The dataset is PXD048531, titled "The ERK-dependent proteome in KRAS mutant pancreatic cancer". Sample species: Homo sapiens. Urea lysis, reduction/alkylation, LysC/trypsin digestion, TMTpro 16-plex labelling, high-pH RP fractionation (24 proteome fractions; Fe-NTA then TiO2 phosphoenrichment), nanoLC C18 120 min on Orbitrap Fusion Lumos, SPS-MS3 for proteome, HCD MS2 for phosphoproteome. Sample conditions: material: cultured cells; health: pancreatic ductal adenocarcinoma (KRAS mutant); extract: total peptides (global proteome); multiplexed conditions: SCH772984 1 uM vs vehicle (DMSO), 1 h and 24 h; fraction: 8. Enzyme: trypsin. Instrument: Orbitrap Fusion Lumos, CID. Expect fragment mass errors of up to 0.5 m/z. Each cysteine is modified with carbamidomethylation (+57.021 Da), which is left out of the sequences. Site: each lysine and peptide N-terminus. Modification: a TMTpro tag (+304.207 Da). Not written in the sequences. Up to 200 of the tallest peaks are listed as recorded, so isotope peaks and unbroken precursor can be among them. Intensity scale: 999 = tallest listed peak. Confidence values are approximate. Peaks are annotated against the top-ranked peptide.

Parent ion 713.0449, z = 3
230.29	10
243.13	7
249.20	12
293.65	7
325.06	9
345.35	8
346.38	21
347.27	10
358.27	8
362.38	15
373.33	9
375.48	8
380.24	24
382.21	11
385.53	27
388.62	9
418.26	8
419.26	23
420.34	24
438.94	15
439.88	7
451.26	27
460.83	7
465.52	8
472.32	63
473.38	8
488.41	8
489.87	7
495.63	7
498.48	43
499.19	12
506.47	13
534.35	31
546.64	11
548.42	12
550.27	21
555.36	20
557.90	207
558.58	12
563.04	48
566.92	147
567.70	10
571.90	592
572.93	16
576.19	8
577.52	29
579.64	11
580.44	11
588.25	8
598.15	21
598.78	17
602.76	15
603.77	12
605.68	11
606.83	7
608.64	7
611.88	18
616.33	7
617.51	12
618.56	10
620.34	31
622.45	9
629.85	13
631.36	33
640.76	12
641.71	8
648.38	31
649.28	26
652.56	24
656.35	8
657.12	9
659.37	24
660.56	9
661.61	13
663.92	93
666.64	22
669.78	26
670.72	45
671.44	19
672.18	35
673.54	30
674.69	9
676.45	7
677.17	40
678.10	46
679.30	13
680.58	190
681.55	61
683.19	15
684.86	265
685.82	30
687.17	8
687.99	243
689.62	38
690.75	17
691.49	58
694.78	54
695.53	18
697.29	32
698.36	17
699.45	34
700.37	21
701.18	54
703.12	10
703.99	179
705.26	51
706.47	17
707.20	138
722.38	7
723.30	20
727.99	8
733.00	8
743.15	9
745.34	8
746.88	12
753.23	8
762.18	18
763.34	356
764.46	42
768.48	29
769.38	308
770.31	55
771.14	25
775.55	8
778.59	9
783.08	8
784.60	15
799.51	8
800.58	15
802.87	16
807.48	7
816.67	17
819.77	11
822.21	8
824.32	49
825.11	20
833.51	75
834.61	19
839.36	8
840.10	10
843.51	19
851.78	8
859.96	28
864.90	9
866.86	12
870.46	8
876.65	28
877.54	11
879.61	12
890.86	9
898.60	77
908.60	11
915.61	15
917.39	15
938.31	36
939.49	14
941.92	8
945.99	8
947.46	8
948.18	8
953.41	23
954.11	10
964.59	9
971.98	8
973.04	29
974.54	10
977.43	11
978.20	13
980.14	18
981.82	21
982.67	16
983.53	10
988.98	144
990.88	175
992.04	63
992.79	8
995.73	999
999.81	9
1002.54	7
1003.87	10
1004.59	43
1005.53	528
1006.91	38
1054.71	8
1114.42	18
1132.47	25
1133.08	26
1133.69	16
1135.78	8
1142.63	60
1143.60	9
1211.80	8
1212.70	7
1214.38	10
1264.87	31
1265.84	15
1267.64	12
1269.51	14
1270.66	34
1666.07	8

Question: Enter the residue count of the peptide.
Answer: The peptide is 17 residues long.

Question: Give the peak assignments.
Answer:
m/z 472.32: y4
m/z 769.38: y7
m/z 898.60: y8
m/z 995.73: y9
m/z 498.48: y9++
m/z 566.92: y10++
m/z 687.99: y12++
m/z 859.96: y16++
m/z 419.26: b1
m/z 577.52: b3
m/z 648.38: b4
m/z 763.34: b5
m/z 876.65: b6
m/z 1005.53: b7
m/z 1142.63: b8
m/z 571.90: b8++
m/z 684.86: b10++
m/z 833.51: b13++
m/z 557.90: y10-H2O++
m/z 707.20: prec-H2O+++
m/z 473.38: y4 isotope
m/z 764.46: b5 isotope
m/z 770.31: y7 isotope
m/z 877.54: b6 isotope
m/z 1143.60: b8 isotope

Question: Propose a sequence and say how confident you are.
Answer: NSAADLEHPEPSLPLSR - 99%

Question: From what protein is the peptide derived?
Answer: Msx2-interacting protein (SPEN, Q96T58), residues 1882 to 1898.

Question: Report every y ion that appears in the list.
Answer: y4, y7, y8, y9, y10, y12 and y16.

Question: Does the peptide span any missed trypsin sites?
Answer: No missed cleavages.